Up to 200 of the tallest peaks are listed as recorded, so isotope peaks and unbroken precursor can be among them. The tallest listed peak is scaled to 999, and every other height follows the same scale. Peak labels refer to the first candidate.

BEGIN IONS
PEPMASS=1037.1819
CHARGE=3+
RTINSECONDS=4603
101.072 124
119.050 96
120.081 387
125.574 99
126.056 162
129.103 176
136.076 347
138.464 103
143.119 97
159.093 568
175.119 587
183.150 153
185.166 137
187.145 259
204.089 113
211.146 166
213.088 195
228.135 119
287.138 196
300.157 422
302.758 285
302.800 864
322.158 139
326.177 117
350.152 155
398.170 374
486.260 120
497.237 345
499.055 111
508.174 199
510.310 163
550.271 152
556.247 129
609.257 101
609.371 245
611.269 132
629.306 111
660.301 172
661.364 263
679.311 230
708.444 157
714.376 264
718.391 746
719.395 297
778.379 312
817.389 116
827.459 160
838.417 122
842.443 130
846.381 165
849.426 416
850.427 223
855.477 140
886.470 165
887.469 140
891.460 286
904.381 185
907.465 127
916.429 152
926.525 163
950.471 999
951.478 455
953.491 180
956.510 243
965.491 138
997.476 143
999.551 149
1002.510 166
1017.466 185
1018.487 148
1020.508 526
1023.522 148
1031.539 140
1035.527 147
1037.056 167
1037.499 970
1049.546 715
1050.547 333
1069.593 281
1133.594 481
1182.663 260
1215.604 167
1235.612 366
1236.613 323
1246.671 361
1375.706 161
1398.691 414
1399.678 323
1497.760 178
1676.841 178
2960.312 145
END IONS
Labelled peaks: 175.119 (y1) | 661.364 (y6) | 718.391 (y7) | 849.426 (y8) | 950.471 (y9) | 1049.546 (y10) | 1235.612 (y11) | 1398.691 (y12) | 1497.760 (y13) | 997.476 (y18²⁺) | 508.174 (b5) | 904.381 (b8) | 1017.466 (b9) | 1215.604 (b11) | 1031.539 (y10-H2O) | 398.170 (internal PDGQ) | 497.237 (internal PDGQV) | 510.310 (internal PLWL) | 550.271 (internal YWVT) | 660.301 (internal PDGQVY) | 708.444 (internal PLWLVV) | 101.072 (immonium Q) | 136.076 (immonium Y) | 159.093 (immonium W) | 719.395 (y7 13C) | 850.427 (y8 13C) | 951.478 (y9 13C) | 1050.547 (y10 13C) | 1236.613 (y11 13C)
Interpretation: DSTGM(ox)PLWLVVPDGQVYWVTMGTNSALR (0.99)
Modifications: oxidation on M5
Formula: C139H213N35O42S2
Precursor error: +6.1 ppm
Intensity explained: 42%
Cleavages seen: 14 of 27
Order not fixed by the main ion series: D1-M5, P6-W8, P12-Q15, T23-L27

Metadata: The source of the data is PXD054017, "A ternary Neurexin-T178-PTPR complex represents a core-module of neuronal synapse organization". The study covers Mus musculus and Rattus norvegicus. The peptides come from proteins digested with trypsin. Note that fragmentation was by HCD.